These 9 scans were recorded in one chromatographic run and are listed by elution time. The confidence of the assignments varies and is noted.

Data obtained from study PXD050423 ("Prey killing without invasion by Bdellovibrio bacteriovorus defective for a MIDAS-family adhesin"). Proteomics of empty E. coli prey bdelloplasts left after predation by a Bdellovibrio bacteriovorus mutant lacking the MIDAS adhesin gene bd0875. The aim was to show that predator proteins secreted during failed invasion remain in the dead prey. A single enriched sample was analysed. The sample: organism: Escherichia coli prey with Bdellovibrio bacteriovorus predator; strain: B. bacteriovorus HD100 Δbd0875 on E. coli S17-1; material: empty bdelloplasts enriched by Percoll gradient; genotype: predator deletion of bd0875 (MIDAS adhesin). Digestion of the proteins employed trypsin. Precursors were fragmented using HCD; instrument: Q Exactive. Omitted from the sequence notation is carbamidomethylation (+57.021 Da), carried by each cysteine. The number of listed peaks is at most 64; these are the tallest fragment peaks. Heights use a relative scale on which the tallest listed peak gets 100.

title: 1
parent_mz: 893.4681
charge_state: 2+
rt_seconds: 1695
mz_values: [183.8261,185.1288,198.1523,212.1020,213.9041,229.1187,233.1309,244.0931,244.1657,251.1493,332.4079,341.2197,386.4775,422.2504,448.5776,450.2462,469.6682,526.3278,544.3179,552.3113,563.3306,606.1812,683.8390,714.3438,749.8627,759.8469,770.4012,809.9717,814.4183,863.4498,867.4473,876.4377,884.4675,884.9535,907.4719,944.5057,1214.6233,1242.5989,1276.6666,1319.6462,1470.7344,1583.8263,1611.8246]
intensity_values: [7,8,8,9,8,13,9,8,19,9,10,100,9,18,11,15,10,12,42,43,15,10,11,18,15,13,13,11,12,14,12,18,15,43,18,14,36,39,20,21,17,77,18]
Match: not identified
Observed mass: 1784.922 Da

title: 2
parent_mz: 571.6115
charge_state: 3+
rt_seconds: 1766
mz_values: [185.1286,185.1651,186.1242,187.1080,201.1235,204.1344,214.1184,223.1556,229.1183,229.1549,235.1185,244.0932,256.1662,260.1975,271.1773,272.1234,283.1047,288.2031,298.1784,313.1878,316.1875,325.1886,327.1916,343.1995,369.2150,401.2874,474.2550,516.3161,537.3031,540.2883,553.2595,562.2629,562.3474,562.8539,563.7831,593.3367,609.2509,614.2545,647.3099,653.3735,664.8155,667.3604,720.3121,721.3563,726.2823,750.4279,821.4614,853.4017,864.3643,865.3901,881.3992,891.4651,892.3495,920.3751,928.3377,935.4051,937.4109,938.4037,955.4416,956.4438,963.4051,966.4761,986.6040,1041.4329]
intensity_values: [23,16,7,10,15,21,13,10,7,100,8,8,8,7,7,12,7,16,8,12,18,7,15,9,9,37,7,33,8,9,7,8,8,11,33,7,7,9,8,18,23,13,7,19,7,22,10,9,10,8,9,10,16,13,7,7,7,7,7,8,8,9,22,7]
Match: GDVISDGPEAPHDILR and a sodium ion in place of a proton (+21.982 Da), position not fixed by the fragments [good, 90%]
Observed mass: 1711.813 Da
Interpreted peaks: 271.1773 y2-NH3, 272.1234 b3, 288.2031 y2, 327.1916 y5^2+, 401.2874 y3, 516.3161 y4, 563.7831 y10^2+, 653.3735 y5, 664.8155 y12^2+, 721.3563 y13^2+, 750.4279 y6, 821.4614 y7, 935.4051 a10, 963.4051 b10

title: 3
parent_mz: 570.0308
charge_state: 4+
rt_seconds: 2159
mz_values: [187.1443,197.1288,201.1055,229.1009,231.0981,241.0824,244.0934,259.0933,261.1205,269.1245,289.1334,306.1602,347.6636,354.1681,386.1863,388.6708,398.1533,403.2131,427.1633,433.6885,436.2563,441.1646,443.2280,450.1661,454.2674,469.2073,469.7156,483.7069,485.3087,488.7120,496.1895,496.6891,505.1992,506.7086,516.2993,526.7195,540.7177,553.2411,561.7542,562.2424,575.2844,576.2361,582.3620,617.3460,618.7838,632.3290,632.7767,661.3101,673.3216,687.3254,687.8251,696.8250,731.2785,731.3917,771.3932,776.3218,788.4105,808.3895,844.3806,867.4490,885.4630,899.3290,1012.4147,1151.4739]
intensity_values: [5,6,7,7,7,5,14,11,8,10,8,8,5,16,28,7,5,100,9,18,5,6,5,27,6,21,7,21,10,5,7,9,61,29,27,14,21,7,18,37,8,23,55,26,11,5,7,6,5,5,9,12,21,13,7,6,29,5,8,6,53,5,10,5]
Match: AGDQIQSGVDAAIKPGNTLPMR + a calcium ion in place of two protons (+37.947 Da) (site open) [tentative, 40%] or something else [tentative, 60%]
Observed mass: 2276.094 Da
Interpreted peaks: 269.1245 internal PGN, 289.1334 y2-NH3, 306.1602 y2, 386.1863 y3-NH3, 403.2131 y3, 516.2993 y4, 617.3460 y5, 687.8251 b14-H2O^2+, 696.8250 b14^2+, 731.3917 y6, 771.3932 y7-NH3, 788.4105 y7, 867.4490 y8-H2O, 885.4630 y8, 1151.4739 b12

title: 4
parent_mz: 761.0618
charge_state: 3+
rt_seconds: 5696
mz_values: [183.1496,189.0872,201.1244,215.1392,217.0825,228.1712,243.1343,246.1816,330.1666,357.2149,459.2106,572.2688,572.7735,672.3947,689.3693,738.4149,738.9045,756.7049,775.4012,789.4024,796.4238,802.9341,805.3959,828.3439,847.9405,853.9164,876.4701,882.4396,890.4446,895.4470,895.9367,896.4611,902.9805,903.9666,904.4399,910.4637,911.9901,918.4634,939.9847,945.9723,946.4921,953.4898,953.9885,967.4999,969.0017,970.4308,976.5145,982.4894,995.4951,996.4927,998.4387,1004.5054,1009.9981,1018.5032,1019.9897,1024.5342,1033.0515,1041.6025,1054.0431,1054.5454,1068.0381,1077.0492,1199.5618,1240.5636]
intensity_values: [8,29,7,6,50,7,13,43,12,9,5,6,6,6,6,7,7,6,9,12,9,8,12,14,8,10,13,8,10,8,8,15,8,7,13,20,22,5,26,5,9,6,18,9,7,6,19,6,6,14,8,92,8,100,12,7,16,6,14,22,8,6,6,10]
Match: SELEAFEVALENVRPTVEVK and a sodium ion in place of a proton (+21.982 Da), position not fixed by the fragments [good, 90%]
Observed mass: 2280.164 Da
Interpreted peaks: 189.0872 a2, 201.1244 internal TV, 215.1392 internal EL-CO, 217.0825 b2, 228.1712 y2-H2O, 243.1343 internal EL, 246.1816 y2, 330.1666 b3, 357.2149 y3-H2O, 459.2106 b4, 672.3947 y6, 802.9341 y14^2+, 805.3959 b14^2+, 828.3439 b7, 853.9164 b15^2+, 876.4701 y15^2+, 895.4470 b16-H2O^2+, 895.9367 b16-NH3^2+, 902.9805 y16-H2O^2+, 904.4399 b16^2+, 911.9901 y16^2+, 953.9885 b17^2+, 967.4999 y17-H2O^2+, 976.5145 y17^2+, 998.4387 b9, 1009.9981 b18-NH3^2+, 1018.5032 b18^2+, 1024.5342 y18-NH3^2+, 1033.0515 y18^2+, 1041.6025 y9, 1068.0381 b19^2+, 1240.5636 b11

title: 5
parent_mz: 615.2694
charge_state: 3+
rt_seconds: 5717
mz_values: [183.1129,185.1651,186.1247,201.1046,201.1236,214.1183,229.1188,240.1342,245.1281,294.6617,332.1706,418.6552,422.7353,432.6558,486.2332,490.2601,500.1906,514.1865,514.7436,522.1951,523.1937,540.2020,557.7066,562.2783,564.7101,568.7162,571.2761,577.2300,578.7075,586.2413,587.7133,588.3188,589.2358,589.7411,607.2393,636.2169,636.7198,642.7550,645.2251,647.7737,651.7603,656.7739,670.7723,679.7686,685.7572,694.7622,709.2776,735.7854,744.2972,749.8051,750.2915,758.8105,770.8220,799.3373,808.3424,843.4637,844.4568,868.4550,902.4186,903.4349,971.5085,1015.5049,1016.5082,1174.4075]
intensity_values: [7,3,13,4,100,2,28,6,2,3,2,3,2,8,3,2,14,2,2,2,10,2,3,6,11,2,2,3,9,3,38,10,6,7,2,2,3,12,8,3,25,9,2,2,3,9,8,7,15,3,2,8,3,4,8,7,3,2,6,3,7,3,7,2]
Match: no reliable match
Observed mass: 1842.786 Da

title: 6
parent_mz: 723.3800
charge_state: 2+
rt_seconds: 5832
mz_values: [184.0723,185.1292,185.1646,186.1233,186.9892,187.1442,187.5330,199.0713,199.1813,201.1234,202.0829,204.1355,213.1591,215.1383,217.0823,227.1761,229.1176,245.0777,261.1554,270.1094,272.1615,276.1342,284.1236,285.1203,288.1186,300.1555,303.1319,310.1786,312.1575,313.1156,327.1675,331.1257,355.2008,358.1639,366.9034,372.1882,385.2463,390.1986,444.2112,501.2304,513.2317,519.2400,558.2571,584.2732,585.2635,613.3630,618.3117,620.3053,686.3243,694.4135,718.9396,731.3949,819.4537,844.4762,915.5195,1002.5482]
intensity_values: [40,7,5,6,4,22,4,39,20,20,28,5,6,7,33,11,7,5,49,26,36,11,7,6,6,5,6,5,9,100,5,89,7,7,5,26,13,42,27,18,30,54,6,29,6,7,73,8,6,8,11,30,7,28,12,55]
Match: [Carbamyl]-ASEISALIVEEGGK [good, 90%]
Modifications: carbamylation on the N-terminus; Monoisotopic mass: 1444.7409 Da; Precursor mass error: +3.1 ppm; Observed mass: 1444.745 Da
Interpreted peaks: 184.0723 b2-H2O, 185.1292 internal AL, 185.1646 internal IV-CO, 186.1233 y2-H2O, 199.0713 internal SE-H2O, 199.1813 internal LI-CO, 201.1234 internal IS, 202.0829 b2, 204.1355 y2, 213.1591 internal IV, 217.0823 internal SE, 227.1761 internal LI, 229.1176 internal VE, 261.1554 y3, 272.1615 internal ISA, 303.1319 a3, 313.1156 b3-H2O, 331.1257 b3, 358.1639 internal VEE, 372.1882 y4-H2O, 385.2463 internal ISAL, 390.1986 y4, 444.2112 b4, 501.2304 y5-H2O, 513.2317 b5-H2O, 519.2400 y5, 584.2732 b6-H2O, 618.3117 y6, 731.3949 y7, 844.4762 y8, 915.5195 y9, 1002.5482 y10

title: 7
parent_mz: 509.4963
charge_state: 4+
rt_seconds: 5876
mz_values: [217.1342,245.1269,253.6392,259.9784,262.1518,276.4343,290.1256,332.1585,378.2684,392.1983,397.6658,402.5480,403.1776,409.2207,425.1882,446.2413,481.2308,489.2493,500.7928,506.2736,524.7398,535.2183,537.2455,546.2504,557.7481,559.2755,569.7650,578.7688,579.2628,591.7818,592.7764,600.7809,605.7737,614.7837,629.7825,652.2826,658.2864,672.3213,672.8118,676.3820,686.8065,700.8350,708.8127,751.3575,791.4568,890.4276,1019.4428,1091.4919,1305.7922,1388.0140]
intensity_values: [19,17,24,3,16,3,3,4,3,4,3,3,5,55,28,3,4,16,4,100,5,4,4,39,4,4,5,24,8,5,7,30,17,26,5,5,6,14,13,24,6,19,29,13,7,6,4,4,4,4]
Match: TGPEAILELEHMGLPFSR, carrying a calcium ion in place of two protons (+37.947 Da) at an undetermined site [tentative, 40%] or something else [tentative, 60%]
Observed mass: 2033.956 Da
Interpreted peaks: 245.1269 y2-NH3, 253.6392 y4^2+, 262.1518 y2, 392.1983 y3-NH3, 409.2207 y3, 489.2493 y4-NH3, 506.2736 y4, 605.7737 b11-H2O^2+, 614.7837 b11^2+, 676.3820 y6, 708.8127 b13^2+, 890.4276 y15^2+, 1091.4919 b10

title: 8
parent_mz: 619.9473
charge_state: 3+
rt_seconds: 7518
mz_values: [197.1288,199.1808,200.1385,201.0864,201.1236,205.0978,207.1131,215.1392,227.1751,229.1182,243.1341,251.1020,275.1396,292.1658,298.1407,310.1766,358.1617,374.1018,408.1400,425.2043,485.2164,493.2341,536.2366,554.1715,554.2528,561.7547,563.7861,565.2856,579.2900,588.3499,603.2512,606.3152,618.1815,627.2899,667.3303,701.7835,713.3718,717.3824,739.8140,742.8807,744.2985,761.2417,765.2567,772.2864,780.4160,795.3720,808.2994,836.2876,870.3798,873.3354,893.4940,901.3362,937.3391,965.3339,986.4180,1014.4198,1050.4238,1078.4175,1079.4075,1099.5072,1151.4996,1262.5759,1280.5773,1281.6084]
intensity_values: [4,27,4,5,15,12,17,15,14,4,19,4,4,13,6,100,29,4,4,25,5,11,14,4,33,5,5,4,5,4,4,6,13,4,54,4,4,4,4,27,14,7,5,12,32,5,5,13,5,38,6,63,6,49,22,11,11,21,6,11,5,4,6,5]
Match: GFEM[Oxidation]DFAELLLEDYK + a sodium ion in place of a proton (+21.982 Da) (site open) [good, 90%]
Observed mass: 1856.820 Da
Interpreted peaks: 199.1808 internal LL-CO, 201.0864 internal AE, 205.0978 b2, 215.1392 internal EL-CO, 227.1751 internal LL, 243.1341 internal EL, 292.1658 y2-H2O, 310.1766 y2, 358.1617 internal LED, 408.1400 internal EDY, 425.2043 y3, 536.2366 y4-H2O, 618.1815 b5, 667.3303 y5, 765.2567 b6, 780.4160 y6, 808.2994 a7, 836.2876 b7, 893.4940 y7, 901.3362 b8-CH4SO, 937.3391 a8, 965.3339 b8, 1014.4198 b9-CH4SO, 1050.4238 a9, 1078.4175 b9

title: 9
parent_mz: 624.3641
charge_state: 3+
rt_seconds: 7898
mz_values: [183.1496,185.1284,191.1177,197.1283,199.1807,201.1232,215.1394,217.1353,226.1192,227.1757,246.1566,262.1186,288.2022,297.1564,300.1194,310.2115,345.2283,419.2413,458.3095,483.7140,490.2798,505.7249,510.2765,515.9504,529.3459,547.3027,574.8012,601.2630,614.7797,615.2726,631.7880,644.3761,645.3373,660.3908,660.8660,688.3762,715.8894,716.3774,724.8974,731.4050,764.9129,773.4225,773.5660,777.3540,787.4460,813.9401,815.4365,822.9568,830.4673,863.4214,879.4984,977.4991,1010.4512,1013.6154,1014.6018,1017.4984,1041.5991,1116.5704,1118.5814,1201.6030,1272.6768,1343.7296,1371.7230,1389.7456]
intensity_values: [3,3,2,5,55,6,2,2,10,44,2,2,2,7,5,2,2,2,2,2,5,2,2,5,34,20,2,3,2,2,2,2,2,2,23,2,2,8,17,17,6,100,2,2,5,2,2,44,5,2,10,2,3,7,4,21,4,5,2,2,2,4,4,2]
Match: none found
Observed mass: 1870.070 Da